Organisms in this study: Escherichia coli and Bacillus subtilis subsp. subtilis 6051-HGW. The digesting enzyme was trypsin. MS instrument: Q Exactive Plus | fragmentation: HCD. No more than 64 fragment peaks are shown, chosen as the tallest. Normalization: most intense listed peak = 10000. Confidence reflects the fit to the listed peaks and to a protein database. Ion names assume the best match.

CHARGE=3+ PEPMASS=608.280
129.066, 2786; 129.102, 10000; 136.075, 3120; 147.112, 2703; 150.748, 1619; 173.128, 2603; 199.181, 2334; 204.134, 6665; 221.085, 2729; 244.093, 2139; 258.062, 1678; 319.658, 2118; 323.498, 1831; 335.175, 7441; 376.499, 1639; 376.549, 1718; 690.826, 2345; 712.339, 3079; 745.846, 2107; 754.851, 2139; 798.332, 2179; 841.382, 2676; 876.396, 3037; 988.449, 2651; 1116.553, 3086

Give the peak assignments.
129.066 b2, 129.102 y1-H2O, 136.075 immonium Y, 147.112 y1, 204.134 y2, 244.093 DQ internal, 335.175 y3, 690.826 y11++, 712.339 y6, 745.846 y12-H2O++, 754.851 y12++, 841.382 y7, 876.396 y15++, 988.449 y8, 1116.553 y9

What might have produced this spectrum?
#1 AGADQTYKFEYDVMGK (99%)